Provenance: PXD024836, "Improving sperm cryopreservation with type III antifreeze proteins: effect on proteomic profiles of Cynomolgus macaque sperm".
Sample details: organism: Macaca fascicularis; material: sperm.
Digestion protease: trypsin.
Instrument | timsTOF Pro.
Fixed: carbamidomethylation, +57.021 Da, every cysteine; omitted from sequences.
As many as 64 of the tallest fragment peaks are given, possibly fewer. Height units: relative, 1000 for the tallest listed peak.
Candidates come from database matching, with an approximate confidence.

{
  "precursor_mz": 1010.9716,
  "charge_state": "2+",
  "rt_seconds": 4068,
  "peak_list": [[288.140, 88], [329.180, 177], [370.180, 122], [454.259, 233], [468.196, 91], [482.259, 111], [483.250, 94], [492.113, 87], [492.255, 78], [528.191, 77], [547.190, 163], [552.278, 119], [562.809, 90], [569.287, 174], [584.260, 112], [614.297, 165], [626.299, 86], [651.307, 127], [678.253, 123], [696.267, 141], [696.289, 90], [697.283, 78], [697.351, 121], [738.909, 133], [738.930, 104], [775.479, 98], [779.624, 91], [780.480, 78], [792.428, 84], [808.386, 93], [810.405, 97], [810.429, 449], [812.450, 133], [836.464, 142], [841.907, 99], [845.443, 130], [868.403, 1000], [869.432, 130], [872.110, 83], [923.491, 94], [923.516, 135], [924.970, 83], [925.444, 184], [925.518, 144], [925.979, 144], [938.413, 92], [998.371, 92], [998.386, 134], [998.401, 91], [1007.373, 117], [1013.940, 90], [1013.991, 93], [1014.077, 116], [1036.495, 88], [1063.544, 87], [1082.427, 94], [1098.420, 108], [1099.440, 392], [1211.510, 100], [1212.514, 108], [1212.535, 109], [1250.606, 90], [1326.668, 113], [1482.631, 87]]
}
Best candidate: GDIPVSGALLTDWSDDTMK
Reliability: fairly high, 90%
PTMs: none
Calculated mass: 2019.9459 Da
Precursor mass error: -8.5 ppm
Peptide ends: one end was not made by the enzyme
Residues the ladder does not order: G1-D2, P4-V5, T11-W13, S14-K19
Assigned peaks:
696.289  y_6
1098.420  y_9
1211.510  y_10
868.403  y_16++
924.970  y_17++
482.259  b_5
569.287  b_6
626.299  b_7
697.351  b_8
810.429  b_9
923.516  b_10
792.428  b_9-H2O
329.180  int(SGAL)
1212.514  y_10 M+1